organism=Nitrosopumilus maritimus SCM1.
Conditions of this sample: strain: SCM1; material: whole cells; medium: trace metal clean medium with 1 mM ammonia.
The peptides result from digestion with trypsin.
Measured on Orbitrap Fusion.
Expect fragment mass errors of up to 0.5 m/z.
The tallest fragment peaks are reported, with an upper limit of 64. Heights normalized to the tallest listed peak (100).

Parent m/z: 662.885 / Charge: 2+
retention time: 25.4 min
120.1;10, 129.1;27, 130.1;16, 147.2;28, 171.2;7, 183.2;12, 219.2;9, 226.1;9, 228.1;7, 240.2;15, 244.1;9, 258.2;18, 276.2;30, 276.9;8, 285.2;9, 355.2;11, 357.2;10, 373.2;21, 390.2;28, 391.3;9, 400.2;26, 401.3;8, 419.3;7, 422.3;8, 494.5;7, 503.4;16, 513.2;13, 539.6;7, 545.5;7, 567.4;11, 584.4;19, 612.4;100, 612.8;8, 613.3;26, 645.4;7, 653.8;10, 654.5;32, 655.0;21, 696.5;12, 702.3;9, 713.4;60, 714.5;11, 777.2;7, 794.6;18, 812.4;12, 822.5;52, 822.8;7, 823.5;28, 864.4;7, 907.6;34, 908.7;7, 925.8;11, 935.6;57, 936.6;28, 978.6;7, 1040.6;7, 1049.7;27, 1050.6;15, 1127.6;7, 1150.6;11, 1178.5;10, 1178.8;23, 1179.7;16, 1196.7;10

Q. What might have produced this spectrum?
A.
1) RQDLVPLLNEK (prob. 99%)

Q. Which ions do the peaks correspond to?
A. y1 = 147.2, y2 = 276.2, y3 = 390.2, y4 = 503.4, y6 = 713.4, y6^2 = 357.2, y7 = 812.4, y9 = 1040.6, b2 = 285.2, b3 = 400.2, b4 = 513.2, b5 = 612.4, b6^2 = 355.2, b7 = 822.5, b8 = 935.6, b9 = 1049.7, b10 = 1178.8, y2-H2O = 258.2, y3-NH3 = 373.2, y6-NH3 = 696.5, a5 = 584.4, a1 or y1-H2O = 129.1, y7-H2O or a7 = 794.6, a8 or y8-H2O = 907.6, precursor-H2O^2 = 653.8, y3+i = 391.3, b3+i = 401.3, y6+i = 714.5, b8+i = 936.6, b9+i = 1050.6, b10+i = 1179.7